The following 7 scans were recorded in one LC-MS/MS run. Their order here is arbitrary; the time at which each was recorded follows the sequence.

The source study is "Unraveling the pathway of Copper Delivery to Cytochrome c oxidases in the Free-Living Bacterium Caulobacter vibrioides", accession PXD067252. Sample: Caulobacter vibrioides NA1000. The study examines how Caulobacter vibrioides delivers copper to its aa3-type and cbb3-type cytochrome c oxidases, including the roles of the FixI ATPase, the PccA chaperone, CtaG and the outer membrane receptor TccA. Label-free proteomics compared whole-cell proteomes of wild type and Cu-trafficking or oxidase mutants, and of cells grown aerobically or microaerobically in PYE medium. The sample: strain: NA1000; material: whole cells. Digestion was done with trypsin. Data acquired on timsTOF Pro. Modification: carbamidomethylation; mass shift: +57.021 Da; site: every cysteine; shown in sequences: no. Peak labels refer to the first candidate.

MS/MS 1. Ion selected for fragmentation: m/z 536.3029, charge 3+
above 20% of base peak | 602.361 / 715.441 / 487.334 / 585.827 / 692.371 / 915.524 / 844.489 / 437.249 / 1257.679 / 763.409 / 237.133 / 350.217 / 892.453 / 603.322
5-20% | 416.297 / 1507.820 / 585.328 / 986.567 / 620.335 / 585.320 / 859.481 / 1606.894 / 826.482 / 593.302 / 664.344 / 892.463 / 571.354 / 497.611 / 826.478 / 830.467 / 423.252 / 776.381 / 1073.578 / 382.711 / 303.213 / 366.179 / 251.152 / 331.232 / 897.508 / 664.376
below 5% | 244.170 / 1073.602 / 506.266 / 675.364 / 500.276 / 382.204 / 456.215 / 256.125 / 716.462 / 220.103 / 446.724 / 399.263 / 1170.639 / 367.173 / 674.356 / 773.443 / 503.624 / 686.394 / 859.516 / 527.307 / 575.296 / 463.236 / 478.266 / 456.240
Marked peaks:
602.361 y5
715.441 y6
487.334 y4
585.827 y11++
692.371 b7
915.524 y8
844.489 y7
437.249 b4
1257.679 y12
763.409 b8
237.133 b2
350.217 b3
892.453 b9
603.322 b6-H2O
416.297 y3
1507.820 y14
585.328 y5-NH3
986.567 y9
620.335 y12-H2O++
1606.894 precursor
826.478 y7-H2O
303.213 y2
251.152 int(HL)
897.508 y8-H2O
664.376 a7
244.170 y4++
1073.602 y10
382.204 b8++
446.724 b9++
1170.639 y11
674.356 b7-H2O
Potential peptides: {"VHLSPSAAEIDALKR": "99%"}
tR = 30.4 min

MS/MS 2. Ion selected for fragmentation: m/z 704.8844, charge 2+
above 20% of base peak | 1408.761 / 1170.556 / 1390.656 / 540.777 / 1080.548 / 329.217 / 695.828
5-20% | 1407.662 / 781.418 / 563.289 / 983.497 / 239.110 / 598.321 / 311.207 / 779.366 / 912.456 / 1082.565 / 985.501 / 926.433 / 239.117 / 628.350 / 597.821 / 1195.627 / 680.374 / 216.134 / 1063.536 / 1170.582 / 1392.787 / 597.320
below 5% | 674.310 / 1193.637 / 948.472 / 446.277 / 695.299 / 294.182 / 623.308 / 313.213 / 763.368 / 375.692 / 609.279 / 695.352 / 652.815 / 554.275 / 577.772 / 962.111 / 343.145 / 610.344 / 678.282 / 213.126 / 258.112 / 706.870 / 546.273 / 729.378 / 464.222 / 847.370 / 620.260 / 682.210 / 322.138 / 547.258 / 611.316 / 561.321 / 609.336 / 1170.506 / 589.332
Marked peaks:
1408.761 precursor
540.777 y10++
1080.548 y10
329.217 b3
781.418 y7
983.497 y9
311.207 b3-H2O
912.456 y8
628.350 b6
597.821 y11++ iso1
680.374 y6
216.134 b2
1063.536 y10-NH3
597.320 y11++
1193.637 y11
446.277 y4
610.344 b6-H2O
611.316 b6-NH3
609.336 y5
Potential peptides: {"SKLPAMTAYGITR": "99%"}
tR = 31.2 min

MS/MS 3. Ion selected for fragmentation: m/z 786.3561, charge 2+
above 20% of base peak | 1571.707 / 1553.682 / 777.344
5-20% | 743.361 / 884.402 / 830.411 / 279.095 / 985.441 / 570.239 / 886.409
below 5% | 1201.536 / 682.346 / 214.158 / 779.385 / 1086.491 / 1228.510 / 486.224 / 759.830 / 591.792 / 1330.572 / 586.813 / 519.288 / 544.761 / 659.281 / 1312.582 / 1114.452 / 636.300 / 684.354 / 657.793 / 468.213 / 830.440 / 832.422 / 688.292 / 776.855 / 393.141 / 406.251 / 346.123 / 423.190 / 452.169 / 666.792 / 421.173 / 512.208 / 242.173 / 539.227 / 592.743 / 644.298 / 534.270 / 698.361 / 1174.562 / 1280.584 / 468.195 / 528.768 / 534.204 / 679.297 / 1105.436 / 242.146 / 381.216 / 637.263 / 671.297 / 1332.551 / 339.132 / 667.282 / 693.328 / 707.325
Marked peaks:
1571.707 precursor
777.344 precursor-H2O++
884.402 y7
985.441 y8
570.239 b5-NH3
1201.536 y10
682.346 y5
214.158 a2
1086.491 y9
486.224 b4
1330.572 y11
468.213 b4-H2O
592.743 y10-NH3++
242.146 b2
671.297 b6-NH3
Potential peptides: {"QIEDTTSDYDKEK": "99%"}
tR = 16.8 min

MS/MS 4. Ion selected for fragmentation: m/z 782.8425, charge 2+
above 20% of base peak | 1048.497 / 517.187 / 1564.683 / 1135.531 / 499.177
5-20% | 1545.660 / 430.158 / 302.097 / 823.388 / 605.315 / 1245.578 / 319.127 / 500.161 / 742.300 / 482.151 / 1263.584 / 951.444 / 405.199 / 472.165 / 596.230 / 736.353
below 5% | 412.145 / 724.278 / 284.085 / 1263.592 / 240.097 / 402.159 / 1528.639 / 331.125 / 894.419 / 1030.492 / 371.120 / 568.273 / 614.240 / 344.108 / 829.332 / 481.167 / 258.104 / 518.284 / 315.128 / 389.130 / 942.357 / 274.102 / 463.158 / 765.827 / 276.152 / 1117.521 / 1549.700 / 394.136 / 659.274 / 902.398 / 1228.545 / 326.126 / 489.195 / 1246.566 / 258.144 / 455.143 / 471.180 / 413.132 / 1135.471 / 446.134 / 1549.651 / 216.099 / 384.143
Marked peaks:
1048.497 y10
517.187 b5
1564.683 precursor
1135.531 y11
499.177 b5-H2O
430.158 b4
302.097 b3
823.388 y7
605.315 y5
1245.578 y12-H2O
500.161 b5-NH3
742.300 b8
951.444 y9
405.199 y3
596.230 b6-H2O
736.353 y6
412.145 b4-H2O
284.085 b3-H2O
1263.592 y12
402.159 a4
894.419 y8
1030.492 y10-H2O
568.273 y11++
614.240 b6
829.332 b9
518.284 y4
315.128 int(GEQ)
942.357 b10-H2O
274.102 a3
276.152 y2
1117.521 y11-H2O
489.195 a5
1246.566 y12-NH3
258.144 y2-H2O
413.132 b4-NH3
216.099 int(QS)
Potential peptides: {"DGEQSPGASMSLEEK": "99%"}
tR = 25.2 min

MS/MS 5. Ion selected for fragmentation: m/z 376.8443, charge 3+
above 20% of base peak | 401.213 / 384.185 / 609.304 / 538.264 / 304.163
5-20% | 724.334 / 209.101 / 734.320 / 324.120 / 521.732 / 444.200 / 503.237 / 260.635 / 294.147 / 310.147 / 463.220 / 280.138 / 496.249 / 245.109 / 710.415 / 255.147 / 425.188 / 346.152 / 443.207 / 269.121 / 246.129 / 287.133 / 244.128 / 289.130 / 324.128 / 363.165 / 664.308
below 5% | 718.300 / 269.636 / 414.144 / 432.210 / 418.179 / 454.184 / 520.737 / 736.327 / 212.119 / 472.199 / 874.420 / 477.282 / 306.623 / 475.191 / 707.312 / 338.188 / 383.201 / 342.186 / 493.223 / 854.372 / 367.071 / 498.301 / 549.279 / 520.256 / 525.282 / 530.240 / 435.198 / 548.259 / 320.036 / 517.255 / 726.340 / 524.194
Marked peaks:
401.213 y3
384.185 y3-NH3
609.304 y5
538.264 y4
304.163 y2
724.334 y6
209.101 int(AH)
260.635 y4-H2O++
287.133 y2-NH3
324.128 int(DAH)
269.636 y4++
520.737 y8-NH3++
707.312 y6-NH3
383.201 y3-H2O
854.372 y7-NH3
520.256 y4-H2O
435.198 int(AHPE)
Potential peptides: {"AWFDAHPER": "99%"}
tR = 26.7 min

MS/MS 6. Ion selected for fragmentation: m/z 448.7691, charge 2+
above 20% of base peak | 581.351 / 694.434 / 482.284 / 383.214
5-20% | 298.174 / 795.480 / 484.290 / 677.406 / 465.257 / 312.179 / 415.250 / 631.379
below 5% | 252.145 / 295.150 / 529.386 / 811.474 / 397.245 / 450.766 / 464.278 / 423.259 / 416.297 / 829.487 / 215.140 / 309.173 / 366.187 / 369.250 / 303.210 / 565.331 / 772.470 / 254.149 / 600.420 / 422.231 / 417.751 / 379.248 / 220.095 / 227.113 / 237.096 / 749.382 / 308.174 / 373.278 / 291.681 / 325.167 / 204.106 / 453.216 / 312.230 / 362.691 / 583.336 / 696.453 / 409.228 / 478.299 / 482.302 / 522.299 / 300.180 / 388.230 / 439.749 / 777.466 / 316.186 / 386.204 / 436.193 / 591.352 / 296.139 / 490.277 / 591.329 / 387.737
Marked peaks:
581.351 y5
694.434 y6
482.284 y4
383.214 y3
298.174 b3-H2O
795.480 y7
677.406 y6-NH3
465.257 y4-NH3
312.179 y2
415.250 b4
295.150 y2-NH3
397.245 b4-H2O
215.140 int(TL)
366.187 y3-NH3
312.230 int(LVV)
777.466 y7-H2O
316.186 b3
Potential peptides: {"TTLVVAHR": "99%"}
tR = 17.7 min

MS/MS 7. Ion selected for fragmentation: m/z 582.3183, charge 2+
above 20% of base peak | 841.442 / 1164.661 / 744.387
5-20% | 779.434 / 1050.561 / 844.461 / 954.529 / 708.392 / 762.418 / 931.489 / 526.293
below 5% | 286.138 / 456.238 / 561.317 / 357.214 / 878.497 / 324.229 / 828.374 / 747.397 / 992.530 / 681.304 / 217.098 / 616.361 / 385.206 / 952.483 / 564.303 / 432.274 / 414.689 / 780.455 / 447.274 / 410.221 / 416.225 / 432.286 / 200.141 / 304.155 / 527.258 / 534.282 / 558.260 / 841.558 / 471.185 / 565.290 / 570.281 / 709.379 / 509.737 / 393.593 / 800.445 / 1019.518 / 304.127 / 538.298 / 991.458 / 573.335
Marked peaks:
779.434 y7
1050.561 y10
708.392 y6
762.418 y7-NH3
286.138 b3
456.238 b5
561.317 y5
357.214 a4
878.497 y8
385.206 b4
432.286 y4
Potential peptides: {"LGDVAFETALK": "99%"}
Probably mixed in: IPIPPLTEER (2+), giving b3 324.229, y6 744.387, y7 841.442, y8 954.529
tR = 36.3 min